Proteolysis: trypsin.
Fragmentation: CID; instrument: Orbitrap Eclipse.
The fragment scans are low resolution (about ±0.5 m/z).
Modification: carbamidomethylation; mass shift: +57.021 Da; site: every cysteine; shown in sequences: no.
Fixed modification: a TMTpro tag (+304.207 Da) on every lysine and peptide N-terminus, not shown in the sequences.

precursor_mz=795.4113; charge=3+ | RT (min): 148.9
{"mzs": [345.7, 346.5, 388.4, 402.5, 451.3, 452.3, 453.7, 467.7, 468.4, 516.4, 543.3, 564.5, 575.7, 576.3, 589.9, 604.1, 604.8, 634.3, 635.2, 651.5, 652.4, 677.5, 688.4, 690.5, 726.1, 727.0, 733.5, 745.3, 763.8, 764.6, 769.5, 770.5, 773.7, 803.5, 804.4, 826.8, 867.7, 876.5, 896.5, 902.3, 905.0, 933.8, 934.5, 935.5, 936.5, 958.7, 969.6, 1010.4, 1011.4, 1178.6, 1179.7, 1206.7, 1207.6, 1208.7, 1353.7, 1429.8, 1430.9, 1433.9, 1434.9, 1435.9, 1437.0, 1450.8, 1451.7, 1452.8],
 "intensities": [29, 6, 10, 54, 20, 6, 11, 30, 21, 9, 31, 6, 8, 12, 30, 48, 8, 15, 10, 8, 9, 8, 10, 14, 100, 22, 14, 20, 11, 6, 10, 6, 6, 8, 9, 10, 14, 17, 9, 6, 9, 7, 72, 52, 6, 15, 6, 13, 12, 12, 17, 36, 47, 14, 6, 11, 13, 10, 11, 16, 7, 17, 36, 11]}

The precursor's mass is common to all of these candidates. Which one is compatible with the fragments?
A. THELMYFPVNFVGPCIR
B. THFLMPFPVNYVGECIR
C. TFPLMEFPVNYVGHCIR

Option B.

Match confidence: confident
Assigned peaks: y12^2+ 726.1; b5 934.5; b4^2+ 402.5; b5 isotope 935.5; y10^2+ 604.1; y10 1206.7; b2 543.3; b7^2+ 589.9; b5^2+ 467.7; b3^2+ 345.7; b10^2+ 745.3; y12 1450.8; y5 634.3; y6 733.5; b3 690.5; y8 1010.4; b7 1178.6; b11^2+ 826.8; y7 896.5; b6^2+ 516.4; y11^2+ 677.5; b4 803.5; y11 1353.7